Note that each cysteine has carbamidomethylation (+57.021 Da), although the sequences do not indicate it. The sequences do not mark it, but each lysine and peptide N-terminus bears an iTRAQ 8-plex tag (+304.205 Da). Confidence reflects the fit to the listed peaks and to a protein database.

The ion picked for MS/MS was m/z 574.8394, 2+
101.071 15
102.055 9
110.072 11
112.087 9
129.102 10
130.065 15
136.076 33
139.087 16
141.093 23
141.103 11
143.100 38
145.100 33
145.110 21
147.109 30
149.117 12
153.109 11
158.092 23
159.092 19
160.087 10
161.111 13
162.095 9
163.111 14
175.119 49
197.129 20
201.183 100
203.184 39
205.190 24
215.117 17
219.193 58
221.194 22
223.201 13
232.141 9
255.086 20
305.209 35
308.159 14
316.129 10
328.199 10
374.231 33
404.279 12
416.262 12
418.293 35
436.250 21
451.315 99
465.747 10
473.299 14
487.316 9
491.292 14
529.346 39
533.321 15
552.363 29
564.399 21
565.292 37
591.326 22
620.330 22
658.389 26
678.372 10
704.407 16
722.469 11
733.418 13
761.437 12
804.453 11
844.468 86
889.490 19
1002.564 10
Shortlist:
1. WELALGR 99%
Chemical formula: C46[13C]7H85N14[15N]O13; Theoretical neutral mass: 1147.6656 Da; Precursor mass error: -1.2 ppm; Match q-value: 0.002; Protein: Apolipoprotein E (APOE, P02649); Species: Homo sapiens; Measured neutral mass: 1147.664 Da
Fragment ions: 102.055 imm(E) | 112.087 imm(R-NH3) | 158.092 y1-NH3 | 159.092 imm(W) | 175.119 y1 | 215.117 y2-NH3 | 232.141 y2 | 328.199 y3-NH3 | 416.262 y4 | 491.292 b1 | 529.346 y5 | 620.330 b2 | 658.389 y6 | 733.418 b3 | 804.453 b4

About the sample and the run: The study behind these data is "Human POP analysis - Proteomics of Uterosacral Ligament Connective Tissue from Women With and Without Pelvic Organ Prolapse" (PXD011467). Source species: Homo sapiens. The sample: material: uterosacral ligament connective tissue. Proteins were subjected to digestion with trypsin. Instrument of acquisition: Q Exactive.